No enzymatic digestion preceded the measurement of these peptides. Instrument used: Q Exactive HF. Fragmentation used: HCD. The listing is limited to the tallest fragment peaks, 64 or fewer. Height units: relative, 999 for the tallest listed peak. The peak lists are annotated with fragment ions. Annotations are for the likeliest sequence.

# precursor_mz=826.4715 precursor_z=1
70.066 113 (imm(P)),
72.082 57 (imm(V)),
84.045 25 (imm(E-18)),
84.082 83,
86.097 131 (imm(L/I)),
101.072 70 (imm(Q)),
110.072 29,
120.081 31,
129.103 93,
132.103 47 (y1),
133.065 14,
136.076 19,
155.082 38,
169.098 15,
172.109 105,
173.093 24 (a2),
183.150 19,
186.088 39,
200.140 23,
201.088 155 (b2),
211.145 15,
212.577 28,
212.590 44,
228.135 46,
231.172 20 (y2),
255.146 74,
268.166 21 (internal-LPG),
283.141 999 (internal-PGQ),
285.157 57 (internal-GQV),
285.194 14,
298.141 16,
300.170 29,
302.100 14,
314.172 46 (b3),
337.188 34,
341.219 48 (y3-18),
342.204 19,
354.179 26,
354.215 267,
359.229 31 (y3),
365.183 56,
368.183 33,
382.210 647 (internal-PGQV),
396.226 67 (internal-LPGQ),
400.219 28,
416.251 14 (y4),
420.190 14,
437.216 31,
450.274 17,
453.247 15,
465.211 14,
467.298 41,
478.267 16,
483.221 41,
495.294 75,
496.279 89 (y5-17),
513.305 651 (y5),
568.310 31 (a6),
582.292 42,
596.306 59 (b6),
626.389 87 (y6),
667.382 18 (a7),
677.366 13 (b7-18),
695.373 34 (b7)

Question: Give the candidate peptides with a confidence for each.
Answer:
1. AELPGQVI, probability 0.99